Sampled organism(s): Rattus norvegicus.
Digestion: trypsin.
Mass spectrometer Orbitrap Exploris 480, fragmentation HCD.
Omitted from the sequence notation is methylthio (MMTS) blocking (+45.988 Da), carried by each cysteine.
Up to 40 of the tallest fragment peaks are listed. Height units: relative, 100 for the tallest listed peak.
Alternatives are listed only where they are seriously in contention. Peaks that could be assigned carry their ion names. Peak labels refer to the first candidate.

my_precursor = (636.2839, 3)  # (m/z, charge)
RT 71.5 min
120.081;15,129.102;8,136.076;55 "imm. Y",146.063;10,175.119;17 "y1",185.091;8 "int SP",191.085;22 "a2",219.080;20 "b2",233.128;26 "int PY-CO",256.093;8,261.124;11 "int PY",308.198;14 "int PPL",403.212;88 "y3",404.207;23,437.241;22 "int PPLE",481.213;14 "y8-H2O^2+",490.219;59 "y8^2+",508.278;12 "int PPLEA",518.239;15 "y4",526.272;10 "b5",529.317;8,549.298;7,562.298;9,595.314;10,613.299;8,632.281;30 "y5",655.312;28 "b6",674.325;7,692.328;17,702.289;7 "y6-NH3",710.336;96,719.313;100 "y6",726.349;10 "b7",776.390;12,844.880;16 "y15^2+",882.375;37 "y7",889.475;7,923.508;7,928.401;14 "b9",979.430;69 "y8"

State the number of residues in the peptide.
Residue count: 17.

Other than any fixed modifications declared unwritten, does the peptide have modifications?
Negative.

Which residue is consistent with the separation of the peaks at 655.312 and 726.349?
The separation is 71.037, consistent with alanine (A) at residue mass 71.037.

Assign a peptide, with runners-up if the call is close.
MSPPLEASDPYSNDPMR
Assignment confidence: 99%